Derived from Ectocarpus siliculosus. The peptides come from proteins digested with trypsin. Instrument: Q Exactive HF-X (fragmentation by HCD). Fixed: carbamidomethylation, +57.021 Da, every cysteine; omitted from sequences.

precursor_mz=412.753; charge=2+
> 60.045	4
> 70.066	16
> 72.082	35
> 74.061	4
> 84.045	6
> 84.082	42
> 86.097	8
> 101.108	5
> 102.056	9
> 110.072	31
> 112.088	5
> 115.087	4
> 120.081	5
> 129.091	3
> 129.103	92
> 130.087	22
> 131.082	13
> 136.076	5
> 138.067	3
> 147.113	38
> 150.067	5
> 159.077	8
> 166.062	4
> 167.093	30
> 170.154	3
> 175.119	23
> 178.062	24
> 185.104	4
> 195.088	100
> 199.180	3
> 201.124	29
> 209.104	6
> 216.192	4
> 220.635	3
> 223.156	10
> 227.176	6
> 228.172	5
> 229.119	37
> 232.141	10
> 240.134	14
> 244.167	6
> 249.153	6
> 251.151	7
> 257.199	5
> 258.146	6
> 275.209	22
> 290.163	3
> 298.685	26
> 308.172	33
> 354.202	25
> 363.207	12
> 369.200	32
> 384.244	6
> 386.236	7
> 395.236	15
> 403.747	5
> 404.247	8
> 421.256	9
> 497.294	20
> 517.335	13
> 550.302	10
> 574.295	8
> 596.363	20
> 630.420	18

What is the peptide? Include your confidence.
GHLLEKK [very strong, 99%]

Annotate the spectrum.
84.045 → immonium E-H2O
84.082 → immonium K-NH3
86.097 → immonium L/I
101.108 → immonium K
102.056 → immonium E
110.072 → immonium H
129.103 → y1-H2O
130.087 → y1-NH3
147.113 → y1
167.093 → a2
195.088 → b2
257.199 → y2-H2O
275.209 → y2
290.163 → b3-H2O
308.172 → b3
384.244 → y6++
403.747 → parent-H2O++
404.247 → y3
421.256 → b4
517.335 → y4
550.302 → b5
630.420 → y5

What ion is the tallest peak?
m/z 195.088 represents b2, namely the first 2 residues (GH), charge 1+.

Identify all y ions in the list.
y1, y2, y3, y4, y5 and y6.

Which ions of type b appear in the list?
b2, b3, b4 and b5.